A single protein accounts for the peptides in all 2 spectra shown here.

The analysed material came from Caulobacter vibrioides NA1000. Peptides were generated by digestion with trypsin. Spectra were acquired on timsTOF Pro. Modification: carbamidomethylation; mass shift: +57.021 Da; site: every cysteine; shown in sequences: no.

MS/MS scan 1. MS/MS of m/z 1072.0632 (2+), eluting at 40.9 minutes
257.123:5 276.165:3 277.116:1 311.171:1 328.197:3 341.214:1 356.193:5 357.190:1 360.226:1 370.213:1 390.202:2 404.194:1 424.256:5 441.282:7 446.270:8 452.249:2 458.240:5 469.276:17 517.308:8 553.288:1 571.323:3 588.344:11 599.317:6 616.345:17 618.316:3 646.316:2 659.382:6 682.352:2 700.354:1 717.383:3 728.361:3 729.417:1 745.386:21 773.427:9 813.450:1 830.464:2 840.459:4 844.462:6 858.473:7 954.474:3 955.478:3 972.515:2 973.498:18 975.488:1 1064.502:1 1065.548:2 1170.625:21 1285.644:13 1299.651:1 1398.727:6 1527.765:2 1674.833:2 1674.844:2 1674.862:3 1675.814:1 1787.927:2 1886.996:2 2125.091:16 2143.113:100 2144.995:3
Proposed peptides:
1. AGQVLFELDPTQANAAAGITR	high
Labelled peaks: 257.123 = b3 | 276.165 = y2 | 277.116 = int. FE | 328.197 = a4 | 356.193 = b4 | 360.226 = int. VLF | 390.202 = int. LFE | 441.282 = a5 | 446.270 = y4 | 452.249 = b5-NH3 | 469.276 = b5 | 517.308 = y5 | 571.323 = y6-NH3 | 588.344 = y6 | 599.317 = b6-NH3 | 616.345 = b6 | 659.382 = y7 | 728.361 = b7-NH3 | 745.386 = b7 | 773.427 = y8 | 840.459 = b8-H2O | 844.462 = y9 | 858.473 = b8 | 955.478 = b9-H2O | 972.515 = y10 | 973.498 = b9 | 1170.625 = y12 | 1285.644 = y13 | 1299.651 = b12 | 1398.727 = y14 | 1527.765 = y15 | 1674.844 = y16 | 1787.927 = y17 | 1886.996 = y18 | 2143.113 = parent

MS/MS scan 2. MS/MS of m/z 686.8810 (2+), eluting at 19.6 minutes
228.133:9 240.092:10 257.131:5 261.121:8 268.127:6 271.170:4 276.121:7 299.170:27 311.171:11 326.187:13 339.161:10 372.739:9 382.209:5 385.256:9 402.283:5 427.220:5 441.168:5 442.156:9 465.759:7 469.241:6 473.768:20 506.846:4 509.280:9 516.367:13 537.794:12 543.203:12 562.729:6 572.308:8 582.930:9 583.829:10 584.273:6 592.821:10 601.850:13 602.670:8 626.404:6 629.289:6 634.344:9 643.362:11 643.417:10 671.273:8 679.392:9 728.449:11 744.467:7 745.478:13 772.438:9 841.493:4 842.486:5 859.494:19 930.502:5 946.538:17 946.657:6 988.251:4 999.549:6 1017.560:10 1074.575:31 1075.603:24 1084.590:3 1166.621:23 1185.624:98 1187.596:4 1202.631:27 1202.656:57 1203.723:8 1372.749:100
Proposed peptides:
1. AVQGASDTQLKVR	high
Labelled peaks: 228.133 = int. VQ | 271.170 = a3 | 299.170 = b3 | 339.161 = b4-NH3 | 372.739 = y6++ | 385.256 = y3-NH3 | 402.283 = y3 | 427.220 = b5 | 473.768 = y8++ | 509.280 = y9++ | 537.794 = y10++ | 592.821 = y11-H2O++ | 626.404 = y5-NH3 | 629.289 = b7 | 643.417 = y5 | 744.467 = y6 | 841.493 = y7-H2O | 842.486 = y7-NH3 | 859.494 = y7 | 946.538 = y8 | 999.549 = y9-H2O | 1017.560 = y9 | 1074.575 = y10 | 1185.624 = y11-NH3 | 1202.656 = y11 | 1372.749 = parent

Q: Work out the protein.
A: Membrane fusion protein (MFP) family protein (rsaE, A0A0H3C6E1).

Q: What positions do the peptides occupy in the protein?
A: AGQVLFELDPTQANAAAGITR (80-100), AVQGASDTQLKVR (236-248).

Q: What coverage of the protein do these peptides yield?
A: Covered residues: 34/436 (8%).